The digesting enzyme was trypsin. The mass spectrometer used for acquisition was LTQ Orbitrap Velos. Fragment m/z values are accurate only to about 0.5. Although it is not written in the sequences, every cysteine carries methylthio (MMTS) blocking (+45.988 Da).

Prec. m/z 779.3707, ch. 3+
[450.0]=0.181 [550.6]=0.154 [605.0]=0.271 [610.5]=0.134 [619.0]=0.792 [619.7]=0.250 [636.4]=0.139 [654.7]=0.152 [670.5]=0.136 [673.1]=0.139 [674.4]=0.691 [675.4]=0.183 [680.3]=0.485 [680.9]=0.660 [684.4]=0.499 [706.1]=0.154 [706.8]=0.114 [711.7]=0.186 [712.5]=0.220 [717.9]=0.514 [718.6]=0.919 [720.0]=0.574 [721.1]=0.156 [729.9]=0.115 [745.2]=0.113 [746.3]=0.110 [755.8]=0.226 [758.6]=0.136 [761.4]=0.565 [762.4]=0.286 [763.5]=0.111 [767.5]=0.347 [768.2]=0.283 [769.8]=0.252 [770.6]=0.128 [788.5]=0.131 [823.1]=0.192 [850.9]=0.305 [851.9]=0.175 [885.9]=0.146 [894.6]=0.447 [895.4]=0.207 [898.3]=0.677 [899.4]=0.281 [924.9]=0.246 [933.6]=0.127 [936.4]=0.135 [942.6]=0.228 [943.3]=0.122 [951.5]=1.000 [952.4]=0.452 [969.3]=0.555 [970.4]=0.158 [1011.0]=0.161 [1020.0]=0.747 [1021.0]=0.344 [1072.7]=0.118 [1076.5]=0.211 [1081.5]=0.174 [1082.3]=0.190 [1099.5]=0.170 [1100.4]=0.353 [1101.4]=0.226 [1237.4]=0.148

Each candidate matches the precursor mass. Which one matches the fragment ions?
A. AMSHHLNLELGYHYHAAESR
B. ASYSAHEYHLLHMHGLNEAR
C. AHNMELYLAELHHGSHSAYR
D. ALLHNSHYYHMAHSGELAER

D, i.e. ALLHNSHYYHMAHSGELAER.

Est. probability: 0.99
Matched peaks: {"550.6": "y10²⁺ or b9²⁺", "619.0": "b10²⁺", "619.7": "y11²⁺", "636.4": "b6", "674.4": "y6", "675.4": "y6 isotope", "680.3": "y17³⁺", "684.4": "b11²⁺", "720.0": "b12²⁺", "755.8": "y19³⁺", "761.4": "y7", "762.4": "y7 isotope", "788.5": "b13²⁺", "850.9": "y14²⁺", "894.6": "y15²⁺", "898.3": "y8", "899.4": "y8 isotope", "924.9": "b16²⁺", "936.4": "b8", "951.5": "y16²⁺", "969.3": "y9", "970.4": "y9 isotope", "1020.0": "y17²⁺", "1076.5": "y18²⁺", "1081.5": "b19²⁺ or b9-H2O", "1099.5": "b9", "1100.4": "y10", "1101.4": "y10 isotope", "1237.4": "y11"}